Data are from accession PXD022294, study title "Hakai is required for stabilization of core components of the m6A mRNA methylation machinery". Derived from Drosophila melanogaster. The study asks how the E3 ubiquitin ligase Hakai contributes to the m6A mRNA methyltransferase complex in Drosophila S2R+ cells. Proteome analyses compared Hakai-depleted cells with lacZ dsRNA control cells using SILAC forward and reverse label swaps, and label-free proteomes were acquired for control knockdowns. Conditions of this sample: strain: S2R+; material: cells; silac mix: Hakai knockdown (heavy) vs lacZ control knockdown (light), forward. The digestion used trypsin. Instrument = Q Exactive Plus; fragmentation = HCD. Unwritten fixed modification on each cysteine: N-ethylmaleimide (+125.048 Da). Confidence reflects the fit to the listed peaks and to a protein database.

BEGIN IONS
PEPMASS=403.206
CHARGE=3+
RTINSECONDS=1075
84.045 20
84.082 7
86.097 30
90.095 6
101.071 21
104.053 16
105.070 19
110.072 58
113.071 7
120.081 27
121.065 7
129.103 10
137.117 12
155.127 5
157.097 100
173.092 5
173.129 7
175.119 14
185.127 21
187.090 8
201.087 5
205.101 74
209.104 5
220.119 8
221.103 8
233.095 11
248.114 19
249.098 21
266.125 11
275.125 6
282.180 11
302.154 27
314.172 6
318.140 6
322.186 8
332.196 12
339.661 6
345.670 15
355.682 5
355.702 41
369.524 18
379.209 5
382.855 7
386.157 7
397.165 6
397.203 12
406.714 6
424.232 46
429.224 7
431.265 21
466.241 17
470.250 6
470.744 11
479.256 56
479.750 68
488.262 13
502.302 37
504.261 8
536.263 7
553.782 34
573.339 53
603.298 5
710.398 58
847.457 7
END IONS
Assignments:
185.127 y1 +R[Label:13C(6)15N(4)]
332.196 y2 +F
431.265 y3 +V
502.302 y4 +A
573.339 y5 +A
710.398 y6 +H
355.702 y6^2
847.457 y7 +H
424.232 y7^2
488.262 y8^2 +Q
553.782 y9^2 +M
369.524 y9^3
233.095 b2 +TM
318.140 b5^2 +QHH
479.750 y8-NH3^2
205.101 a2
397.203 p-H2O^3
209.104 int. HA
266.125 int. QH
275.125 int. HH
379.209 int. HAAV
397.165 int. MQH
84.045 Q-NH3 immonium
101.071 Q immonium
104.053 M immonium
110.072 H immonium
120.081 F immonium
Match: TMQHHAAVFR[Label:13C(6)15N(4)] [secure, 99%]
Chemical formula: C46[13C]6H80N14[15N]4O13S; Matched intensity: 58%; Bond coverage: 9 of 9; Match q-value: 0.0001; Protein's organism: Drosophila melanogaster; Observed mass: 1206.596 Da; Order not fixed by the main ion series: none